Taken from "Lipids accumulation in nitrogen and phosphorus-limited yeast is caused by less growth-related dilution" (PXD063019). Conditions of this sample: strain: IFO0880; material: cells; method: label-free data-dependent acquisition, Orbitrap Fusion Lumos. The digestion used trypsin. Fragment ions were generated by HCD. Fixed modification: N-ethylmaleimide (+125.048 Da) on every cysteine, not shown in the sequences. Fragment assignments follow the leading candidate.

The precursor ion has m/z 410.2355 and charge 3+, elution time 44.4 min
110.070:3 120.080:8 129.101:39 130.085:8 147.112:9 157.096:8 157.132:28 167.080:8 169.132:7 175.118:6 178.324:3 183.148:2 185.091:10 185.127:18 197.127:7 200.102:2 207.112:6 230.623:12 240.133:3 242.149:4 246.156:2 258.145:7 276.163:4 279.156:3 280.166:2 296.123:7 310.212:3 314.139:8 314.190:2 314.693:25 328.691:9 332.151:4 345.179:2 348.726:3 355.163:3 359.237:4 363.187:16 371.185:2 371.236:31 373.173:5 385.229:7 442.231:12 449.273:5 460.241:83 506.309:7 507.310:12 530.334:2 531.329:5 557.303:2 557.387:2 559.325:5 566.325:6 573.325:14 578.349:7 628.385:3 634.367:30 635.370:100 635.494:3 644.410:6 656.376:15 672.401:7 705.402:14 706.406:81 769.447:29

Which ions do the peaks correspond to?
147.11 y1 +K; 363.19 y3 +SE; 460.24 y4 +P; 230.62 y4^2; 573.33 y5 +I; 672.40 y6 +V; 449.27 y8^2 +KP; 566.33 y10^2 +SF; 185.09 b2 +PS; 557.30 b5 +FKP; 279.16 b5^2; 656.38 b6 +V; 328.69 b6^2; 769.45 b7 +I; 385.23 b7^2; 129.10 y1-18; 130.09 y1-17; 258.15 y2-18; 345.18 y3-18; 442.23 y4-18; 167.08 b2-18; 157.10 a2; 310.21 internal PVI; 120.08 imm(F)

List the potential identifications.
PSFKPVIPSEK
Confidence: 0.99
Other contenders: none in contention